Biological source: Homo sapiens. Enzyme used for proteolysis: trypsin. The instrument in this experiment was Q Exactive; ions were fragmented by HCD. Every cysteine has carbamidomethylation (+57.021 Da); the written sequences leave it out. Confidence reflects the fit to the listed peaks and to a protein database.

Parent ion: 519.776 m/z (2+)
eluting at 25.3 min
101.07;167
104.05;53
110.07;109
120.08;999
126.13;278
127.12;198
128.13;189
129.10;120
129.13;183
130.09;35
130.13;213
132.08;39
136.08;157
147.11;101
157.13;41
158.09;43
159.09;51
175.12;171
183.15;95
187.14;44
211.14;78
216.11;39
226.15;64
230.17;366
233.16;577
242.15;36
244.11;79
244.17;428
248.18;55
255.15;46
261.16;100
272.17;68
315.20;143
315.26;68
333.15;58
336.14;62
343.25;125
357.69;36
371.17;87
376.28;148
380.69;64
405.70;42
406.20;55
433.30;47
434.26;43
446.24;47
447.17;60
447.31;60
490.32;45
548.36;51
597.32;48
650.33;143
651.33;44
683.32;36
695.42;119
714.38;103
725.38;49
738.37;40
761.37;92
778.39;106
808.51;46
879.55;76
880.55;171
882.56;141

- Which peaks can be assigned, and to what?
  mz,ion
147.11,y(1)
244.17,y(2)
315.20,y(3)
650.33,y(6)
778.39,y(7)
261.16,b(2)
446.24,b(4)
129.10,y(1)-H2O
130.09,y(1)-NH3
226.15,y(2)-H2O
761.37,y(7)-NH3
233.16,a(2)
333.15,QGF internal
336.14,GFM internal
101.07,Imm-Q
104.05,Imm-M
120.08,Imm-F

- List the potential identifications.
  FLQGFMAPK
Estimated confidence: secure